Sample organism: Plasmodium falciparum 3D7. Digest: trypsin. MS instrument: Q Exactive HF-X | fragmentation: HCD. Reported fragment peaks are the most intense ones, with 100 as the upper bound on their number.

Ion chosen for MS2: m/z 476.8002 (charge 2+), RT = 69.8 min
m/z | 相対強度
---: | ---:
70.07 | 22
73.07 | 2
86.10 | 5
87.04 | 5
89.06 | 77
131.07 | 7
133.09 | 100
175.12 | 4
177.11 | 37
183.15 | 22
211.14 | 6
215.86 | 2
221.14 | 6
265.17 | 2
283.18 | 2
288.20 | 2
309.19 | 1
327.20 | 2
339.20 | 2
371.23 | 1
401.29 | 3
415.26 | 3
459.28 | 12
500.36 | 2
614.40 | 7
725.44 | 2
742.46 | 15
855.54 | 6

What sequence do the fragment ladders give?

Precursor (2+) at m/z 476.8002: neutral mass 951.586 Da.

y-ion ladder, read starting at the C-terminus, from H2O plus a proton (19.018):
y1 175.12: +156.10 = R
y2 288.20: +113.08 = L/I
y3 401.29: +113.09 = L/I
y4 500.36: +99.07 = V
y5 614.40: +114.04 = N
y6 742.46: +128.06 = Q
y7 855.54: +113.08 = L/I
Beyond the last y ion, up to the whole peptide (MH+): 97.05 = P

b series | from N-terminus | start H+ (1.007):
b2 211.14: +210.13 = possibly L/I + P
b3 339.20: +128.06 = Q

With a calculated mass of 951.587 Da, PLQNVLIR is the matched peptide. The steps do not tell L from I, so the letters chosen there are not shown by the ladders.

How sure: 0.99
Assignments:
175.12	y1
288.20	y2
401.29	y3
500.36	y4
614.40	y5
742.46	y6
855.54	y7
211.14	b2
339.20	b3
725.44	y6-NH3
183.15	a2
327.20	internal-NVL
70.07	P immonium
86.10	L/I immonium